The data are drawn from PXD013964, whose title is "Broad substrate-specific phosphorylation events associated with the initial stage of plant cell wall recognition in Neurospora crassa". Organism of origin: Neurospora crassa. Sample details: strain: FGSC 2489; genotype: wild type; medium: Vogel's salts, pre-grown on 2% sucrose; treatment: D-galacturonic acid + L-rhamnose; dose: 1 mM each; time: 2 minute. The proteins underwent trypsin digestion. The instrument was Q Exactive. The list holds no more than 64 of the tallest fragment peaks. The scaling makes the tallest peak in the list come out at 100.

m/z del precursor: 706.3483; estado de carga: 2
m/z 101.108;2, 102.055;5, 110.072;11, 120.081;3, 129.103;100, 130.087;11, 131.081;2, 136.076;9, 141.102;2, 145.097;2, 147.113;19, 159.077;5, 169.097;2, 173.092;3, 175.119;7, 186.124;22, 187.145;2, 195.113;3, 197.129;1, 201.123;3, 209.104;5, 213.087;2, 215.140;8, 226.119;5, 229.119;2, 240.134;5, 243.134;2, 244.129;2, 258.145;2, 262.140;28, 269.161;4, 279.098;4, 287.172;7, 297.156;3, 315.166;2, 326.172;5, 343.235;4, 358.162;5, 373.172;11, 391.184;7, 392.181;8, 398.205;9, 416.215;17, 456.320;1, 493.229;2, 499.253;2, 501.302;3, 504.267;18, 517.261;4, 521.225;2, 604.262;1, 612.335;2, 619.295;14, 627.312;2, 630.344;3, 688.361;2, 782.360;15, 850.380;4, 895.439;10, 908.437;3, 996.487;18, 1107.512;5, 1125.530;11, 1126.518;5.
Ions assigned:
mz,ion
147.113,y1+ +K
262.140,y2+ +D
391.184,y3+ +E
504.267,y4+ +L
619.295,y5+ +D
782.360,y6+ +Y
895.439,y7+ +L
996.487,y8+ +T
1125.530,y9+ +E
627.312,y10++ +K
159.077,b2+ +TG
287.172,b3+ +K
416.215,b4+ +E
517.261,b5+ +T
630.344,b6+ +L
908.437,b8+ +YD
129.103,y1-H2O+
130.087,y1-NH3+
244.129,y2-H2O+
373.172,y3-H2O+
1107.512,y9-H2O+
269.161,b3-H2O+
398.205,b4-H2O+
499.253,b5-H2O+
612.335,b6-H2O+
131.081,a2+
186.124,internal GK
187.145,internal TL-CO
197.129,internal TL-H2O
201.123,internal DL-CO
215.140,internal TL
229.119,internal DL
240.134,internal KE-H2O
243.134,internal LE
258.145,internal KE
279.098,internal YD
297.156,internal GKE-H2O
315.166,internal GKE
358.162,internal DLE
392.181,internal LYD
493.229,internal TLYD
521.225,internal YDLE
101.108,imm. K
102.055,imm. E
136.076,imm. Y
Match: TGKETLYDLEDK - confident, 99%
PTMs: none
Precursor error: -4.1 ppm
Explained intensity: 86%
Bonds covered: 10 of 11
Order taken from the database: T1-G2